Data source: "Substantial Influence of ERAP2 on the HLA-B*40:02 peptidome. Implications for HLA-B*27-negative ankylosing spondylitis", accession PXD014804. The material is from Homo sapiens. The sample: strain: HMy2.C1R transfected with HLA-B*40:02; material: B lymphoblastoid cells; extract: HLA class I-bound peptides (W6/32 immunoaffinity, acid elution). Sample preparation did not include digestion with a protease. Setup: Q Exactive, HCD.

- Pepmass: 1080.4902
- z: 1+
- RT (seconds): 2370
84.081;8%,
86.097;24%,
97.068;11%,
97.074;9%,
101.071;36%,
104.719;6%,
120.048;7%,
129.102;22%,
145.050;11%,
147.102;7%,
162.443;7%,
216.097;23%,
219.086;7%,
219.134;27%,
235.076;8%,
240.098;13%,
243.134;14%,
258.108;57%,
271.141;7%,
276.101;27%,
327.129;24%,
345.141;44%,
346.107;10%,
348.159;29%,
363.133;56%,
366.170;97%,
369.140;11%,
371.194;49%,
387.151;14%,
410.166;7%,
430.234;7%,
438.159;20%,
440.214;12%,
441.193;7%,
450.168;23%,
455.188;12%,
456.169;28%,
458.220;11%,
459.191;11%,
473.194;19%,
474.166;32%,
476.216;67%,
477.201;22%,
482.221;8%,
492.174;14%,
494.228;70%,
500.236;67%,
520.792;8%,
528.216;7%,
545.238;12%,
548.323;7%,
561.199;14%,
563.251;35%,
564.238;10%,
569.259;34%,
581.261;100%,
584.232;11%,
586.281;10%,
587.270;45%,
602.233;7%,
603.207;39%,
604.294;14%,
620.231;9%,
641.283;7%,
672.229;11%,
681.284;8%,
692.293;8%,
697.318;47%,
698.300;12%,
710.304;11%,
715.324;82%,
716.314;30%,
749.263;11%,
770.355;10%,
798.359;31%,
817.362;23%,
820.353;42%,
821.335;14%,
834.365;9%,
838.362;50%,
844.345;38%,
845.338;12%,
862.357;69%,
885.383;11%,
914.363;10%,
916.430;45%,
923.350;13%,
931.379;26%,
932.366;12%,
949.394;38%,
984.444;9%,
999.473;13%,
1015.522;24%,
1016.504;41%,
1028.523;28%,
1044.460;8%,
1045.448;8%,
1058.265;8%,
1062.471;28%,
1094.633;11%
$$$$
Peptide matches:
- IEQESQM(ox)SL [0.99]
Modified residues: oxidation on M7 | Monoisotopic mass: 1079.4805 Da | Mass error: +2.3 ppm | Explained intensity: 68% | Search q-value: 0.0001 | Order taken from the database: I1-E2
Marked peaks: 86.097 L/I immonium, 101.071 Q immonium, 216.097 internal SQ, 219.134 y2, 235.076 internal M(ox)S, 240.098 internal EQ-H2O, 243.134 b2, 258.108 internal EQ, 276.101 internal QM(ox), 327.129 internal QES-H2O, 345.141 internal QES, 348.159 y3-H2O, 363.133 internal SQM(ox), 366.170 y3, 369.140 internal EQE-H2O, 371.194 b3, 387.151 internal EQE, 430.234 y4-CH4SO, 450.168 internal SQM(ox)S, 476.216 y4-H2O, 477.201 y4-NH3, 482.221 b4-H2O, 492.174 internal ESQM(ox), 494.228 y4, 500.236 b4, 563.251 y5-H2O, 564.238 y5-NH3, 569.259 b5-H2O, 581.261 y5, 587.270 b5, 692.293 y6-H2O, 697.318 b6-H2O, 698.300 b6-NH3, 710.304 y6, 715.324 b6, 798.359 b7-CH4SO, 820.353 y7-H2O, 821.335 y7-NH3, 834.365 a7, 838.362 y7, 844.345 b7-H2O, 845.338 b7-NH3, 862.357 b7, 931.379 b8-H2O, 932.366 b8-NH3, 949.394 b8, 1062.471 prec-H2O